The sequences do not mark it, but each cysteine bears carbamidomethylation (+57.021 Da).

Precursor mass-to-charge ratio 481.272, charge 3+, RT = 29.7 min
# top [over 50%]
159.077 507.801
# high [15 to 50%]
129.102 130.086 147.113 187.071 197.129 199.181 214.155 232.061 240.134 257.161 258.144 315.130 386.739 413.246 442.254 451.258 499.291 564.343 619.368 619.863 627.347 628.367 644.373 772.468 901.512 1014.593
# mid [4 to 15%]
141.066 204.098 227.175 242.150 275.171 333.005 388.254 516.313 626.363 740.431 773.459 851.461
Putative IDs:
* DAQILEKQQIQK (prob. 0.99)
Mods: none
Molecular formula: C62H108N18O21
Share of listed intensity explained: 83%
Source protein: Cilia- and flagella-associated protein 45 (CFAP45, Q9UL16)
Position in protein: 208-219
Organism: Homo sapiens
Ions assigned: 129.10 = y1-H2O | 130.09 = y1-NH3 | 147.11 = y1 | 159.08 = a2 | 187.07 = b2 | 199.18 = internal-IL-CO | 214.16 = internal-QI-CO | 227.18 = internal-IL | 242.15 = internal-QI | 257.16 = y2-H2O | 258.14 = y2-NH3 | 275.17 = y2 | 315.13 = b3 | 386.74 = y6++ | 388.25 = y3 | 442.25 = y7-H2O++ | 451.26 = y7++ | 499.29 = y4-NH3 | 507.80 = y8++ | 516.31 = y4 | 564.34 = y9++ | 619.37 = y10-H2O++ | 619.86 = y10-NH3++ | 627.35 = y5-NH3 | 628.37 = y10++ | 644.37 = y5 | 772.47 = y6 | 901.51 = y7 | 1014.59 = y8

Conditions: The sample was taken from Homo sapiens. The enzyme used for digestion was trypsin. Peptides were fragmented with HCD.